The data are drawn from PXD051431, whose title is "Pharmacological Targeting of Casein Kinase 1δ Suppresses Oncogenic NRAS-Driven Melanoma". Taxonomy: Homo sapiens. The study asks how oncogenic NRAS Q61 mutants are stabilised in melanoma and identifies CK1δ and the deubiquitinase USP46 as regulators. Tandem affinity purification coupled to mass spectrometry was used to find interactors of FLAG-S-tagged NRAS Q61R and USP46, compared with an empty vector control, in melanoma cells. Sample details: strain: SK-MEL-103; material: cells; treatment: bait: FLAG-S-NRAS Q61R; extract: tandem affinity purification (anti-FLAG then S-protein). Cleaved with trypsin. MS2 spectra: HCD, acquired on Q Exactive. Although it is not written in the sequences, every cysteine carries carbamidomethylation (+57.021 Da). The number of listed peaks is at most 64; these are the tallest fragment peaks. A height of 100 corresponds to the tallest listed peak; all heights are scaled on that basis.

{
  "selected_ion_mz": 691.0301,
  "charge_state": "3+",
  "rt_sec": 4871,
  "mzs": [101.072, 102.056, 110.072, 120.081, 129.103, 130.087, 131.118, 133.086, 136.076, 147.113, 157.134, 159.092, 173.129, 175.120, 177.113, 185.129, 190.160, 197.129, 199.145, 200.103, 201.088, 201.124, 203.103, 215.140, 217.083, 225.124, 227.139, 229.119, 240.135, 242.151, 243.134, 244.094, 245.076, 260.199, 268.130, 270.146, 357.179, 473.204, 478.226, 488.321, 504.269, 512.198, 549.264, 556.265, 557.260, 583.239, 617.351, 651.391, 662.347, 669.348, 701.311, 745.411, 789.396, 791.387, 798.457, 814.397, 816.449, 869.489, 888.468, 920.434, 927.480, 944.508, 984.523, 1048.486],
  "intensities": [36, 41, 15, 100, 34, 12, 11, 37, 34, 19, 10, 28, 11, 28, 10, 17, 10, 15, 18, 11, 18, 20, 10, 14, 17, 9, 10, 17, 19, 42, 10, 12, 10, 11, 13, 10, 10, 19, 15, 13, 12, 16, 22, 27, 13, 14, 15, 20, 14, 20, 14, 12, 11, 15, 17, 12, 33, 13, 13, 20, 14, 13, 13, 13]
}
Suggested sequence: TDLQDQIAELQAQIDELK, probability 99%
Molecular formula: C88H147N23O34
Calculated mass: 2070.0481 Da
Mass error: +9.8 ppm
Backbone bonds with an ion: 10 of 17
Protein's organism: Homo sapiens
Cleavage: one end was not made by the enzyme
Order not shown by the fragments: T1-D2, L3-Q6, A8-L10, D15-E16
Interpreted peaks: 101.072: imm(Q), 102.056: imm(E), 129.103: y1-H2O, 130.087: y1-NH3, 147.113: y1, 217.083: b2, 260.199: y2, 504.269: y4, 617.351: y5, 701.311: b6, 745.411: y6, 814.397: b7, 816.449: y7, 927.480: y8-NH3, 944.508: y8